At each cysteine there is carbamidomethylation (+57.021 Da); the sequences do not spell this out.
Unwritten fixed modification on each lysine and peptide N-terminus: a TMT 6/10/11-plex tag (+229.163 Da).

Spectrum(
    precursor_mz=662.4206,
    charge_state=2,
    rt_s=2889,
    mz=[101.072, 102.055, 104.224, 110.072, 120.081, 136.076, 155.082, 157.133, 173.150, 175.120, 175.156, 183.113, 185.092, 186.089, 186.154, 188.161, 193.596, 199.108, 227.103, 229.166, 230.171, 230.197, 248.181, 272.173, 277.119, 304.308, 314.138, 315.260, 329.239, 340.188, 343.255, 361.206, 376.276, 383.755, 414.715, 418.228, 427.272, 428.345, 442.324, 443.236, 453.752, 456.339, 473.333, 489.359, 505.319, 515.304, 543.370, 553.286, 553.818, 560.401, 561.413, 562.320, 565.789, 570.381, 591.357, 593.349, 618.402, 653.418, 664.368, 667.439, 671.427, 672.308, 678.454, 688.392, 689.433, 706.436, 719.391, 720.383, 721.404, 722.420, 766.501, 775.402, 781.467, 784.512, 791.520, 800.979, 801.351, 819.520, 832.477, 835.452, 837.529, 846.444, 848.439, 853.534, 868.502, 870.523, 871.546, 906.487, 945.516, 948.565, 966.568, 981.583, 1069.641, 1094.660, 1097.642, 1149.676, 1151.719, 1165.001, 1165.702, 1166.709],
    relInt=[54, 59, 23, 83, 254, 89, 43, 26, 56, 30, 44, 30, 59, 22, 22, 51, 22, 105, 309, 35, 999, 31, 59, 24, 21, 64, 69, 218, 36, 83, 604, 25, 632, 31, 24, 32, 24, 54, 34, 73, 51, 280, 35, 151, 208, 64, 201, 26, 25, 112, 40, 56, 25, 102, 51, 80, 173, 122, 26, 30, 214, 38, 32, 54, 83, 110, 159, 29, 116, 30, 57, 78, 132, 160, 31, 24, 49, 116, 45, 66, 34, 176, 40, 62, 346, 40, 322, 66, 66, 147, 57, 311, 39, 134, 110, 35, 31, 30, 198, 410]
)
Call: LLSYLEK
Certainty: strong, 90%
Other contenders: ILSYLEK [very weak, 5%]
Monoisotopic mass: 1322.8215 Da
Mass error: +3.9 ppm
Intensity explained: 45%
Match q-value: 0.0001
Order not fixed by the main ion series: none
Peak assignments for the first candidate: 102.055 is imm E, 136.076 is imm Y, 230.171 is tag ion, 315.260 is a1+, 343.255 is b1+, 376.276 is y1+, 428.345 is a2+, 456.339 is b2+, 505.319 is y2+, 543.370 is b3+, 618.402 is y3+, 653.418 is prec-H2O++, 706.436 is b4+, 781.467 is y4+, 791.520 is a5+, 819.520 is b5+, 868.502 is y5+, 948.565 is b6+, 981.583 is y6+

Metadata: Organism of origin: Rattus norvegicus. Sample details: material: adenohypophysis; multiplexed conditions: negative control and GnRH (gonadorelin) treated. Protein cleavage by trypsin. Fragmentation: HCD; instrument: Q Exactive HF.